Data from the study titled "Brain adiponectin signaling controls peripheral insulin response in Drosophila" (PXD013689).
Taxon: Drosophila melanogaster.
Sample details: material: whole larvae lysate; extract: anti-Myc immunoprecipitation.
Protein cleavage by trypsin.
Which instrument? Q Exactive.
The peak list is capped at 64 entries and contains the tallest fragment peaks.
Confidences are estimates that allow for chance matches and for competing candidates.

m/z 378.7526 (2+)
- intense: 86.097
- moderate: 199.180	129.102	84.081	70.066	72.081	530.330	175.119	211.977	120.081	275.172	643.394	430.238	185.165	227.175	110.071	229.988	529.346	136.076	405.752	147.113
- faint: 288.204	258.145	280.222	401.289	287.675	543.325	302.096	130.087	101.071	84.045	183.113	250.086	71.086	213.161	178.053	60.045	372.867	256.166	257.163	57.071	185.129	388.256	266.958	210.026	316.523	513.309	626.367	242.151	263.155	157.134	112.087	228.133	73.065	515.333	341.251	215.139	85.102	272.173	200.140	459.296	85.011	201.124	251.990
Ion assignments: 147.113 y1, 275.172 y2, 388.256 y3, 459.296 y4, 530.330 y5, 227.175 b2, 129.102 y1-H2O, 130.087 y1-NH3, 257.163 y2-H2O, 258.145 y2-NH3, 513.309 y5-NH3, 199.180 a2, 157.134 int(LA-CO), 185.129 int(LA), 242.151 int(IQ), 256.166 int(LAA), 84.045 immonium Q-NH3, 84.081 immonium K-NH3, 86.097 immonium L/I, 101.071 immonium Q
Top candidate: LLAAIQK
Conf.: 98%
Modified residues: none
Molecular formula: C35H65N9O9
Mass error: +0.2 ppm
Bonds covered: 5 of 6
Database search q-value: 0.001
From protein: GM04645p (Ugt302C1, Q9VGT3)
Position in protein: 415-421
Order taken from the database: none